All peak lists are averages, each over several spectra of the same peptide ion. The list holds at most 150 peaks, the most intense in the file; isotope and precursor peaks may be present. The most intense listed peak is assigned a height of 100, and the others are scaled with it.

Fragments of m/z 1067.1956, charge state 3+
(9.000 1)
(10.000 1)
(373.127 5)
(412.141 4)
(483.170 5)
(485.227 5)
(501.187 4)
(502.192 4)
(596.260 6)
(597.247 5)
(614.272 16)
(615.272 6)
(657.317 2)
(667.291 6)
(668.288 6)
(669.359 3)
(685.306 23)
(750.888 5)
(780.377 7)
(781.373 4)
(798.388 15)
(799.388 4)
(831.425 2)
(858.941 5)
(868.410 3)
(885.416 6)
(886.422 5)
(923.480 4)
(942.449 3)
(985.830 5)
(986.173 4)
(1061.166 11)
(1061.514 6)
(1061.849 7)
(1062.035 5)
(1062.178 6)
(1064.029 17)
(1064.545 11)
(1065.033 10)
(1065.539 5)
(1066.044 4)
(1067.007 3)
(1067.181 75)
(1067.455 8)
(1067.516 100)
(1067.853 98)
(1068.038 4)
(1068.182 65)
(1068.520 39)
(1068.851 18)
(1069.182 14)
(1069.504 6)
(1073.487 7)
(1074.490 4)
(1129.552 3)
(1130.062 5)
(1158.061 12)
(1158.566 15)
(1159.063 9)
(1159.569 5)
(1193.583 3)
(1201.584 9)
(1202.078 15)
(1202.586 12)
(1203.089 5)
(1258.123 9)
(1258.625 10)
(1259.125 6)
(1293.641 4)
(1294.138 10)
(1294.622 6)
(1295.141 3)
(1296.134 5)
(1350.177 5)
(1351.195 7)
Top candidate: EDQGALALSGMPDAQSKPVLLC(cam)SLNDNTVR - highly likely, 90%
Molecular formula: C133H223N39O48S2
Calculated mass: 3198.5649 Da
Matched intensity: 84%
Bonds covered: 11 of 29
Residues the ladder does not order: E1-D2, G4-A5, P12-K17, P18-S23, L24-R30
Marked peaks:
- 373.127: b3
- 412.141: b4-H2O
- 483.170: b5-H2O
- 501.187: b5
- 596.260: b6-H2O
- 597.247: b6-NH3
- 614.272: b6
- 615.272: b6 iso1
- 657.317: a7
- 667.291: b7-H2O
- 668.288: b7-NH3
- 685.306: b7
- 750.888: y13++
- 780.377: b8-H2O
- 781.373: b8-H2O iso1
- 798.388: b8
- 799.388: b8 iso1
- 831.425: y7
- 868.410: b9-NH3
- 885.416: b9
- 886.422: b9 iso1
- 942.449: b10
- 985.830: y28+++
- 986.173: y28+++ iso1
- 1061.166: p-H2O+++
- 1061.514: p-H2O+++ iso1
- 1061.849: p-H2O+++ iso2
- 1062.178: p-H2O+++ iso3
- 1064.029: y19++
- 1064.545: y19++ iso1
- 1065.033: y19++ iso2
- 1065.539: y19++ iso3
- 1067.181: p+++
- 1067.516: p+++ iso1
- 1067.853: p+++ iso2
- 1068.182: p+++ iso3
- 1073.487: b11
- 1074.490: b11 iso1
- 1129.552: y20++
- 1130.062: y20++ iso1
- 1158.061: y21++
- 1158.566: y21++ iso1
- 1159.063: y21++ iso2
- 1159.569: y21++ iso3
- 1201.584: y22++
- 1202.078: y22++ iso1
- 1202.586: y22++ iso2
- 1203.089: y22++ iso3
- 1258.123: y23++
- 1258.625: y23++ iso1
- 1259.125: y23++ iso2
- 1293.641: y24++
- 1294.138: y24++ iso1
- 1294.622: y24++ iso2
- 1295.141: y24++ iso3
- 1350.177: y25++

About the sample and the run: The sample comes from Zea mays. Dissociation method: CID.